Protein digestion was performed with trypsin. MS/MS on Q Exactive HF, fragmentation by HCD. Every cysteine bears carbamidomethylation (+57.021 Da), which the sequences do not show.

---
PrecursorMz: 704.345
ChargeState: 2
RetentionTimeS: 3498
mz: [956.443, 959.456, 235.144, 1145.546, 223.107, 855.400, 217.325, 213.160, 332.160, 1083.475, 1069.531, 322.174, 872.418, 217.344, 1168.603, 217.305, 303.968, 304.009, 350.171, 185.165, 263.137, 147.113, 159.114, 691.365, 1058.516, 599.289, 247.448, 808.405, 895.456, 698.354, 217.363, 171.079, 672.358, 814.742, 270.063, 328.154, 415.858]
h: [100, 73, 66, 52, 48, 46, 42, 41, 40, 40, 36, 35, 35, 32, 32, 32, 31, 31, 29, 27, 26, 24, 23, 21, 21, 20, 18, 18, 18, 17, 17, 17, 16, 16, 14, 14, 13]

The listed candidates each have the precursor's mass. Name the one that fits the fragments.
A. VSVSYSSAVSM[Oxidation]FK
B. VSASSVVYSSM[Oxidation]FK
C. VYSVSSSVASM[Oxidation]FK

Choose C, VYSVSSSVASM[Oxidation]FK.

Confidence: 99%
Fragment ions:
mz,ion
147.11,y1
599.29,y5
698.35,y6
872.42,y8
959.46,y9
1058.52,y10
1145.55,y11
263.14,b2
350.17,b3
855.40,y8-NH3
895.46,y9-CH4SO
332.16,b3-H2O
235.14,a2
322.17,a3